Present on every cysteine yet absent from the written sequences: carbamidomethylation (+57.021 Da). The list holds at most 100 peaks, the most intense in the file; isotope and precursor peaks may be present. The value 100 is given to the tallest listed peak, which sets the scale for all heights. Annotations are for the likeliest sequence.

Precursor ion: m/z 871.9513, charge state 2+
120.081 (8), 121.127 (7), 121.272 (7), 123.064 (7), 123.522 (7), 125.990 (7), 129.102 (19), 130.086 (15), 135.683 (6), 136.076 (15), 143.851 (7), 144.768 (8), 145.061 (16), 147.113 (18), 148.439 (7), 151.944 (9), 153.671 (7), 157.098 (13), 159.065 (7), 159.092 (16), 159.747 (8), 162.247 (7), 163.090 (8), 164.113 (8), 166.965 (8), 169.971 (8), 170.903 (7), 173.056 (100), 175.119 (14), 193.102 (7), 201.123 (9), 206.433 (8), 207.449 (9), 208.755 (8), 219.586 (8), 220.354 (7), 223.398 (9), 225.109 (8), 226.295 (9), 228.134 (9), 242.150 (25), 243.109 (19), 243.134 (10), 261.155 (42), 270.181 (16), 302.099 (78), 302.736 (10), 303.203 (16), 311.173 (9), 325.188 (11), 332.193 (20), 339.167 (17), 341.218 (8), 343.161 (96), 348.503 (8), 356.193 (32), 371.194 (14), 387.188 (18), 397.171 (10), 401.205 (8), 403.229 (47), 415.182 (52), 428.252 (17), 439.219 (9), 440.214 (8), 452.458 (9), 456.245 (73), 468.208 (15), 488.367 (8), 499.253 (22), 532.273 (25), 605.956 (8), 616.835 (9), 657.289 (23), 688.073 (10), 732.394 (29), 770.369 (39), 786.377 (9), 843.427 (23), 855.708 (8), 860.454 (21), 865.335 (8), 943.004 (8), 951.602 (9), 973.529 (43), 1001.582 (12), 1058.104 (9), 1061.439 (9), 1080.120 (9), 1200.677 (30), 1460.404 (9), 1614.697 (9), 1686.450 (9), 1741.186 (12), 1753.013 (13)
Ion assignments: y1 (147.11); y2 (261.16); y3 (332.19); y4 (403.23); y5 (532.27); y7 (732.39); y8 (860.45); y9 (973.53); b1 (173.06); b2 (302.10); b3 (415.18); b5 (657.29); b6 (770.37); y1-18 (129.10); y1-17 (130.09); y8-17 (843.43); b3-18 (397.17); a1 (145.06); a3 (387.19); int(SL) (201.12); int(NL) (228.13); int(LQ) (242.15); int(QN) (243.11); int(EL) (243.13); int(NLI) (341.22); int(LQN) (356.19); int(ELQ) (371.19); int(SLEA) (401.21)
Candidates:
* (+43.01)-EELQNLIQSLEAANK - 0.99
PTMs: carbamylation on the N-terminus
Monoisotopic mass: 1741.8846 Da
Cleavages seen: 12 of 14
Taxon: Homo sapiens

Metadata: Sample organism: Homo sapiens. Experimental condition: clinical group: histologically normal; time: adult; material: monocytes; extract: basic reversed-phase peptide fractionation; method: basic reversed-phase fractionation, LTQ Orbitrap Elite; fraction: 24. The protease here was trypsin. MS2 fragmentation method: HCD.